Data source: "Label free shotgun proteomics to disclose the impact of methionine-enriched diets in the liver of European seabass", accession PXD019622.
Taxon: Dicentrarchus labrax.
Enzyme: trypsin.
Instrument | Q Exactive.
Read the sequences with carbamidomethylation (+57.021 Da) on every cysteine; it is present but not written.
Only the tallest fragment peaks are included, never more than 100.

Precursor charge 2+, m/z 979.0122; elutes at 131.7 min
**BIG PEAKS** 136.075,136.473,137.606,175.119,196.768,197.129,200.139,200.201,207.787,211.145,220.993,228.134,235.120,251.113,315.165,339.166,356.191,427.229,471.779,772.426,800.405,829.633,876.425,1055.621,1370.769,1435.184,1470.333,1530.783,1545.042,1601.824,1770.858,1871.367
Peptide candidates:
  NLQACTDVGLIQEVLQR (strong, 90%)
Precursor mass error: -0.0 ppm | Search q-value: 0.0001 | Protein match: Neurobeachin (lrba, A0A8C4I0S3) | Residues: 114-130 | Species: Dicentrarchus labrax | Precursor neutral mass: 1956.010 Da
Peak identities: y1 175.119, a2 200.139, b2 228.134, b3-NH3 339.166, b3 356.191, b4 427.229, y6 772.426, y9 1055.621, y12 1370.769, y13 1530.783, y14 1601.824